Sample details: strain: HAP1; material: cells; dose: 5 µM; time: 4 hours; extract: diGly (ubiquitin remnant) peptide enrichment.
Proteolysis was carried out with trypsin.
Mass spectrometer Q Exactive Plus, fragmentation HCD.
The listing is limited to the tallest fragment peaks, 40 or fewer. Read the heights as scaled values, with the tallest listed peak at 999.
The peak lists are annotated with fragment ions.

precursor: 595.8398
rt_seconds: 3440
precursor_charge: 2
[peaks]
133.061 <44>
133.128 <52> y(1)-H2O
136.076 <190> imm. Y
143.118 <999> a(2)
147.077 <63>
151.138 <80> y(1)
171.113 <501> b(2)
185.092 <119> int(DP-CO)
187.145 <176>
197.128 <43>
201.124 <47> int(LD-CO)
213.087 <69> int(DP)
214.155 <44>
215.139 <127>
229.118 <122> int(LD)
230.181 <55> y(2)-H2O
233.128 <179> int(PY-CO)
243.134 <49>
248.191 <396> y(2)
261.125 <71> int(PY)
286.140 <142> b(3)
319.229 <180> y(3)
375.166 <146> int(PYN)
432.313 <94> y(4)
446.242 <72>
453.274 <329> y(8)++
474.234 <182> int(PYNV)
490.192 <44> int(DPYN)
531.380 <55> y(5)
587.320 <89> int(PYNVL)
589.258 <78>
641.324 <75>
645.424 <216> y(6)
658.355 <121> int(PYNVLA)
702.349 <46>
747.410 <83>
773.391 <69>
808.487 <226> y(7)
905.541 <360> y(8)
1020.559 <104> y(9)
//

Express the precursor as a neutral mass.
Evaluating 2 × (m/z − 1.00728) gives 1189.665 Da.

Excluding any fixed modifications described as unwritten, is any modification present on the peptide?
Affirmative: a SILAC label on K11.

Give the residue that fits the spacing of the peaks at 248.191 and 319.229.
Here the gap is 71.038, a match for alanine (A) with its residue mass of 71.037.

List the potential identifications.
GLDPYNVLAPK[+4.0251], confident